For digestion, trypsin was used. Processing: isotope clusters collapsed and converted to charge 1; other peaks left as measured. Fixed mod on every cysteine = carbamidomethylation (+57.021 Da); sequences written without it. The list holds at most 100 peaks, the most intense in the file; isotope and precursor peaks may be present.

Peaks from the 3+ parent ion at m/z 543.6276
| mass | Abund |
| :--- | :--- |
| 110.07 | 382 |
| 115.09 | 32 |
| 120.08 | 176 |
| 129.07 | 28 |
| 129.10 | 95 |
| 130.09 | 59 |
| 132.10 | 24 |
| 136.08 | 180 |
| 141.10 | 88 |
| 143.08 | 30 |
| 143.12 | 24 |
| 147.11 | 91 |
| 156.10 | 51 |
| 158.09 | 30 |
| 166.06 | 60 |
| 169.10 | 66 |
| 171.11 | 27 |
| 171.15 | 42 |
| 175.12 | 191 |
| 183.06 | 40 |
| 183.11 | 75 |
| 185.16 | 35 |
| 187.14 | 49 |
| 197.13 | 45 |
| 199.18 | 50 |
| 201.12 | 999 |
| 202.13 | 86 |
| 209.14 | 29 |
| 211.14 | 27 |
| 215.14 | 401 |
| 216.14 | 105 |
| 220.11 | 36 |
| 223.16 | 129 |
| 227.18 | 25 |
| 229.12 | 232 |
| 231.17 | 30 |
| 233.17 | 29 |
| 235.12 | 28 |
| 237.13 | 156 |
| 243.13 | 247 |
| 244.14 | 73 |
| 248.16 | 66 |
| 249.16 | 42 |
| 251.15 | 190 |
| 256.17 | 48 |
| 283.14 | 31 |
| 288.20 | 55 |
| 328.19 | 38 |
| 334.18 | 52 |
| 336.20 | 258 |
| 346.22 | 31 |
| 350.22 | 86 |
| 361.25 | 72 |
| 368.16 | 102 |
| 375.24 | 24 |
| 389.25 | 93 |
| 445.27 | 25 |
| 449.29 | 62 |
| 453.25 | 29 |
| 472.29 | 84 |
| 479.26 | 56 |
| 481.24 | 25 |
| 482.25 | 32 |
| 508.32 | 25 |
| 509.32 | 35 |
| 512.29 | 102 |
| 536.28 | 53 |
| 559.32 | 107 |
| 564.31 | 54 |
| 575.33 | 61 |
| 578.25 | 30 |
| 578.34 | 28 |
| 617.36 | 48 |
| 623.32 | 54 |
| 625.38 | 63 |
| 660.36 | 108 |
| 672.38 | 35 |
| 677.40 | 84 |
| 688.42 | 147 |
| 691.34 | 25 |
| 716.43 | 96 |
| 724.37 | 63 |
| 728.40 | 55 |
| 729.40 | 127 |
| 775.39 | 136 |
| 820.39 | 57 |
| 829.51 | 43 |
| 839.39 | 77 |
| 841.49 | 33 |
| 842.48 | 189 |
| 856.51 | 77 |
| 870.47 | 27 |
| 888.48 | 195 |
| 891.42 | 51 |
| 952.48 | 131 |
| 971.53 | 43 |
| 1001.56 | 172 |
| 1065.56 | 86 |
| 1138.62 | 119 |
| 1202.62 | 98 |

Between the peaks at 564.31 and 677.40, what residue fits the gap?
With a residue mass of 113.08, leucine or isoleucine (L/I) matches the gap of 113.09.

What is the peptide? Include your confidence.
DLVVHLLDTSM[Oxidation]TLR (confidence 99%)

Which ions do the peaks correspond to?
201.12  a2
110.07  Imm-H
336.20  internal-VVH
229.12  b2
888.48  y8-CH4SO
175.12  y1
1001.56  y9-CH4SO
775.39  y7-CH4SO
952.48  y8
1138.62  y10-CH4SO
559.32  y5-CH4SO
1202.62  y10
389.25  y3
350.22  internal-VHL
1065.56  y9
202.13  a2 isotope
472.29  y4-CH4SO
677.40  b6
839.39  y7
724.37  y6
449.29  internal-LVVH
479.26  internal-HLLD
288.20  y2
623.32  y5
564.31  b5
536.28  y4
328.19  b3
158.09  y1-NH3

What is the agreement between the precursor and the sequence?
Error in ppm: +0.4 (calculated m/z 543.6274).

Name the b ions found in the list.
b2, b3, b5 and b6.

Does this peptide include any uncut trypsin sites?
Zero missed sites.

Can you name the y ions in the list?
y1, y2, y3, y4, y5, y6, y7, y8, y9 and y10.